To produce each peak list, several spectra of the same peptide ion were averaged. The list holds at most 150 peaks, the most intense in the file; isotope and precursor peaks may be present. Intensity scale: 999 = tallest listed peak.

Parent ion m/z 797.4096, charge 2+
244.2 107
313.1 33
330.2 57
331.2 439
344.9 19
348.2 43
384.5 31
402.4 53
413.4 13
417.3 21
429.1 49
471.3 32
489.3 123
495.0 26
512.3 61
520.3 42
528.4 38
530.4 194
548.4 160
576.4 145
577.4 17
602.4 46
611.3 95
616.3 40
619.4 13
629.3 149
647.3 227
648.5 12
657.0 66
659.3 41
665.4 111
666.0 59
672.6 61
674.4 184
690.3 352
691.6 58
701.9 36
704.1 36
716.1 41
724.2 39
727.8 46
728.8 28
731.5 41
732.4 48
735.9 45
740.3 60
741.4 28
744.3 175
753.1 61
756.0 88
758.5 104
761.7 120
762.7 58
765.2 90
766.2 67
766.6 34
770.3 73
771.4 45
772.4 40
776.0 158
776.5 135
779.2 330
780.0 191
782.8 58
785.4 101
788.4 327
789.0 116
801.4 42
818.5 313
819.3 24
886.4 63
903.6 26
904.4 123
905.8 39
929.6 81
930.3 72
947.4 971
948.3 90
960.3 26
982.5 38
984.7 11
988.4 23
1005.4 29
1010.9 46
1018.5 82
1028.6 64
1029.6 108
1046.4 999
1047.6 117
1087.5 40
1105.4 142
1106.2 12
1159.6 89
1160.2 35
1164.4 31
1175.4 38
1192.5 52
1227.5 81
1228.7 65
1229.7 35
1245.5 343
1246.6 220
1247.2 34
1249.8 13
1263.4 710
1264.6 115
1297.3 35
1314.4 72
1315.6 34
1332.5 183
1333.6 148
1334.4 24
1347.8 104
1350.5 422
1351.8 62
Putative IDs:
- FVTSLVEQNSSASPK [0.99]
Modifications: none
Monoisotopic mass: 1592.8046 Da
Intensity explained: 64%
Species: Schizosaccharomyces pombe
Order taken from the database: F1-V2, P14-K15
Ion assignments: {"244.2": "y2", "331.2": "y3", "489.3": "y5", "576.4": "y6", "690.3": "y7", "818.5": "y8", "947.4": "y9", "1046.4": "y10", "1159.6": "y11", "1347.8": "y13", "674.4": "y13^2+", "348.2": "b3", "548.4": "b5", "647.3": "b6", "776.5": "b7", "904.4": "b8", "1018.5": "b9", "1105.4": "b10", "1192.5": "b11", "1263.4": "b12", "1350.5": "b13", "313.1": "y3-H2O", "471.3": "y5-H2O", "801.4": "y8-NH3", "930.3": "y9-NH3", "665.4": "y13-H2O^2+", "330.2": "b3-H2O", "417.3": "b4-H2O", "530.4": "b5-H2O", "629.3": "b6-H2O", "758.5": "b7-H2O", "886.4": "b8-H2O", "1087.5": "b10-H2O", "1245.5": "b12-H2O", "1332.5": "b13-H2O", "520.3": "a5", "788.4": "precursor-H2O^2+", "577.4": "y6 iso1", "948.3": "y9 iso1", "1047.6": "y10 iso1", "1264.6": "b12 iso1"}

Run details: The sample was taken from Schizosaccharomyces pombe. Which fragmentation method? CID. Low-resolution MS/MS; allow 0.5 m/z on fragment masses.